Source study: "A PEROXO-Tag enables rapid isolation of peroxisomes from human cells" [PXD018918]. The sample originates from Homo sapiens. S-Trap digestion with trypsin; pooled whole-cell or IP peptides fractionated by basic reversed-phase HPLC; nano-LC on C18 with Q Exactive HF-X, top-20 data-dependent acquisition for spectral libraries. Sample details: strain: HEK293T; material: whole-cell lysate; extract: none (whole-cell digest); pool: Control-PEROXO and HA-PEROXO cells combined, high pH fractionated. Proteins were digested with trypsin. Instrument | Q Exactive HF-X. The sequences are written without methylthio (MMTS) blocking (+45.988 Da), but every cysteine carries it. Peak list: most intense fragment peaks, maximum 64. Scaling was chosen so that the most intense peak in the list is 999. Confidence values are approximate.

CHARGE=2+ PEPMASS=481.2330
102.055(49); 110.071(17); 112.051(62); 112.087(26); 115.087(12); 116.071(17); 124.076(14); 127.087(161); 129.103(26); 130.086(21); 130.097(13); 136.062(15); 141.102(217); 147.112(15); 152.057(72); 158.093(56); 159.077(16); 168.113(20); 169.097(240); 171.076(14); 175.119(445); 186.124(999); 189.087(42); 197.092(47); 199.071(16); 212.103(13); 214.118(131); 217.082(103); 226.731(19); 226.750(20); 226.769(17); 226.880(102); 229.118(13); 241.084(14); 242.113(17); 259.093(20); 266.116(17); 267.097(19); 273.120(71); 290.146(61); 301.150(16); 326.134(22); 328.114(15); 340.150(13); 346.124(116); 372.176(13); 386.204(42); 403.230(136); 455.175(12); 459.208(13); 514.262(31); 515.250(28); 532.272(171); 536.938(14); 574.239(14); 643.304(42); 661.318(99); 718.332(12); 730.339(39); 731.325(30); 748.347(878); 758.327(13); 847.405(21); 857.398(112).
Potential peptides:
1. NVSEELDR [0.99]
Modified residues: none | Chemical formula: C38H64N12O17 | Monoisotopic mass: 960.4512 Da | Precursor mass error: +0.2 ppm | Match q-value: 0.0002 | Source protein: Splicing factor 3B subunit 3 (SF3B3, Q15393) | Protein's organism: Homo sapiens | Order not shown by the fragments: N1-V2
Fragment annotation: imm(E) = 102.055, imm(R-NH3) = 112.087, y1-NH3 = 158.093, y1 = 175.119, a2 = 186.124, internal SE-CO = 189.087, b2-NH3 = 197.092, internal SE-H2O = 199.071, b2 = 214.118, internal SE = 217.082, internal LD = 229.118, internal EE-H2O = 241.084, internal EE = 259.093, y2-NH3 = 273.120, y2 = 290.146, b3 = 301.150, internal SEE-H2O = 328.114, internal SEE = 346.124, internal EEL = 372.176, y3-NH3 = 386.204, y3 = 403.230, internal SEEL = 459.208, y4-H2O = 514.262, y4-NH3 = 515.250, y4 = 532.272, y5-H2O = 643.304, y5 = 661.318, y6-H2O = 730.339, y6-NH3 = 731.325, y6 = 748.347